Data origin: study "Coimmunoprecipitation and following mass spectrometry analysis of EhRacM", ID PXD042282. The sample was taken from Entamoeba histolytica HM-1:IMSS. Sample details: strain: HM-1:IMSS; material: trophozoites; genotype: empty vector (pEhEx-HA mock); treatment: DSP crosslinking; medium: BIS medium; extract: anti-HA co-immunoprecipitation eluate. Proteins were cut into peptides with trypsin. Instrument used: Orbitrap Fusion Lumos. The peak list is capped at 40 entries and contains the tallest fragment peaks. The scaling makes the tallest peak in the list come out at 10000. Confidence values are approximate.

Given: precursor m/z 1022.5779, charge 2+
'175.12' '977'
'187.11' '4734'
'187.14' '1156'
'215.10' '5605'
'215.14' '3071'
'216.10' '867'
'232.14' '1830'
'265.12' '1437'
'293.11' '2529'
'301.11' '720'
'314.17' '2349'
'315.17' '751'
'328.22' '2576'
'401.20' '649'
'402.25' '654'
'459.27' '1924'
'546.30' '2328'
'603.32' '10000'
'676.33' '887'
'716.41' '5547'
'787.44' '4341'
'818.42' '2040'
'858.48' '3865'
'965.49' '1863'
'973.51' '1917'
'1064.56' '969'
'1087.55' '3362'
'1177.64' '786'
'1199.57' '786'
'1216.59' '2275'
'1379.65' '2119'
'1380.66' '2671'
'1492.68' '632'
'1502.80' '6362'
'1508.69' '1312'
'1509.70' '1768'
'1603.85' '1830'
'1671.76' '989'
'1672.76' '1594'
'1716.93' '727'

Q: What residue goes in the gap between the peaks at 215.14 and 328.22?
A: The spacing comes out at 113.08. That corresponds to leucine or isoleucine (L/I), residue mass 113.08.

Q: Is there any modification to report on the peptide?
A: No, none to report.

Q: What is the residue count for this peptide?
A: A total of 18 residues.

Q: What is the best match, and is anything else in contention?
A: TIIITPVELVFPFSTNPR (confidence 99%)

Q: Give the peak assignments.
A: y1+ at 175.12, a2+ at 187.14, b2+ at 215.14, b3+ at 328.22, y7+ at 818.42, y8+ at 965.49, y9+ at 1064.56, y10+ at 1177.64, y13+ at 1502.80, y14+ at 1603.85, y15+ at 1716.93

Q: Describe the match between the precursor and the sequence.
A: From the calculated m/z, 1022.5775, an error of +0.4 ppm follows.